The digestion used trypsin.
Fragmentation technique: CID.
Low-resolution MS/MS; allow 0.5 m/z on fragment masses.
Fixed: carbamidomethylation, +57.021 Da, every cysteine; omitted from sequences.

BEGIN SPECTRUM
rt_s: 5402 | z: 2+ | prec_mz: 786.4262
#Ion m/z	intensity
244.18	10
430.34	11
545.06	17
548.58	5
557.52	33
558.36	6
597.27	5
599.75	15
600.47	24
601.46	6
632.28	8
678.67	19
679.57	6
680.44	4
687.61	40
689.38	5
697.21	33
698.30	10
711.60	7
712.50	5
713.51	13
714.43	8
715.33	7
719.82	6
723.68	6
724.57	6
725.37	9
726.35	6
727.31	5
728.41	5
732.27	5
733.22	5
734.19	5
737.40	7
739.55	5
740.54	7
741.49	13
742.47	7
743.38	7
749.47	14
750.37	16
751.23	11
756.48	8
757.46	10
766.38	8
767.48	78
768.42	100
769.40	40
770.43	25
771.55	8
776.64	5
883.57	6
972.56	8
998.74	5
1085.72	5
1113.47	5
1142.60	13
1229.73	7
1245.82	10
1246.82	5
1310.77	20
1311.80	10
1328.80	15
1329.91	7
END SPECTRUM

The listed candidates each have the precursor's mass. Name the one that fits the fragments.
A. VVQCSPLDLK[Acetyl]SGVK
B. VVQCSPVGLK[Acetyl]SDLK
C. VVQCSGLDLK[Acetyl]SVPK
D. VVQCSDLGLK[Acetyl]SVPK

Answer: D
Counting the matched b and y ions gives 5 for A, 8 for B, 12 for C and 15 for D.

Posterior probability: 90%
Assignments:
  687.61 y12²⁺
  600.47 y5
  1310.77 b12-H2O
  1328.80 b12
  713.51 y6
  1142.60 b10
  430.34 y4
  244.18 y2
  1245.82 y11
  1311.80 b12-H2O iso1
  972.56 b9
  1229.73 b11
  1329.91 b12 iso1
  883.57 y8
  601.46 y5 iso1
  1246.82 y11 iso1
  1085.72 y10
  689.38 b6
  998.74 y9